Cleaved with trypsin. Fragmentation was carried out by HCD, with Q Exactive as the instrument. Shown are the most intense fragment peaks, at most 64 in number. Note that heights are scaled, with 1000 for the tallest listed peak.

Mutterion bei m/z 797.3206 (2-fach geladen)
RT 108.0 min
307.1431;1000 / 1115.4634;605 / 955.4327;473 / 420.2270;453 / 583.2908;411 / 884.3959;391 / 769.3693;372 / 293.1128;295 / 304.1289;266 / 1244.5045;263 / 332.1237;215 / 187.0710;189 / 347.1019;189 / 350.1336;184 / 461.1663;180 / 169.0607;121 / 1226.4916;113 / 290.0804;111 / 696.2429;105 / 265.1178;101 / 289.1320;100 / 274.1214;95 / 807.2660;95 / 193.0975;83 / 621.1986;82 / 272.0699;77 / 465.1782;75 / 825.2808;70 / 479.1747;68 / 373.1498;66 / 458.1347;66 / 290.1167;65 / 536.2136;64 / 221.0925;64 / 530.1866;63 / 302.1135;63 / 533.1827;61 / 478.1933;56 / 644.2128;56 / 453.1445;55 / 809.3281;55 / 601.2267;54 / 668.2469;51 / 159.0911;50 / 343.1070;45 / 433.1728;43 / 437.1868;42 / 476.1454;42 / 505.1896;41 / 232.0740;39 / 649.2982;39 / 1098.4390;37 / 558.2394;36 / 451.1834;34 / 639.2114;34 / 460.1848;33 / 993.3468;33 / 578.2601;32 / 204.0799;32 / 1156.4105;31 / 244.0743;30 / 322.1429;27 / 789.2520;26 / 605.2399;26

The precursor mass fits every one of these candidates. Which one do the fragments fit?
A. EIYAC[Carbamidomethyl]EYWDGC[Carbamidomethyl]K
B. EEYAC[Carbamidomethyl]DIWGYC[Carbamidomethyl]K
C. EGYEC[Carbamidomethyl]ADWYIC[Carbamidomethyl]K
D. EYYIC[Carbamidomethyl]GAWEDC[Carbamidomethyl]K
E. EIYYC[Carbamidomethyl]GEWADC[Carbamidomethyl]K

It is C, EGYEC[Carbamidomethyl]ADWYIC[Carbamidomethyl]K. Ion matches (b and y): 2 for A, 1 for B, 13 for C, 3 for D and 2 for E.

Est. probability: 99%
Peaks accounted for: [(307.14, "y2"), (420.23, "y3"), (583.29, "y4"), (769.37, "y5"), (884.40, "y6"), (955.43, "y7"), (1115.46, "y8"), (558.24, "y8^2+"), (1244.50, "y9"), (187.07, "b2"), (350.13, "b3"), (479.17, "b4"), (639.21, "b5"), (289.13, "y2-H2O"), (290.12, "y2-NH3"), (1098.44, "y8-NH3"), (1226.49, "y9-H2O"), (169.06, "b2-H2O"), (332.12, "b3-H2O"), (461.17, "b4-H2O"), (621.20, "b5-H2O"), (807.27, "b7-H2O"), (993.35, "b8-H2O"), (1156.41, "b9-H2O"), (322.14, "a3"), (451.18, "a4"), (193.10, "GY-CO internal"), (204.08, "C[Carbamidomethyl]A-CO internal"), (221.09, "GY internal"), (232.07, "C[Carbamidomethyl]A internal"), (265.12, "YE-CO internal"), (272.07, "EC[Carbamidomethyl]-H2O internal"), (274.12, "IC[Carbamidomethyl] internal"), (290.08, "EC[Carbamidomethyl] internal"), (293.11, "YE internal"), (302.11, "DW internal"), (347.10, "C[Carbamidomethyl]AD internal"), (373.15, "ADW internal"), (437.19, "YIC[Carbamidomethyl] internal"), (453.14, "YEC[Carbamidomethyl] internal"), (465.18, "DWY internal"), (476.15, "EC[Carbamidomethyl]AD internal"), (533.18, "C[Carbamidomethyl]ADW internal"), (536.21, "ADWY internal"), (578.26, "DWYI internal"), (159.09, "imm(W)")]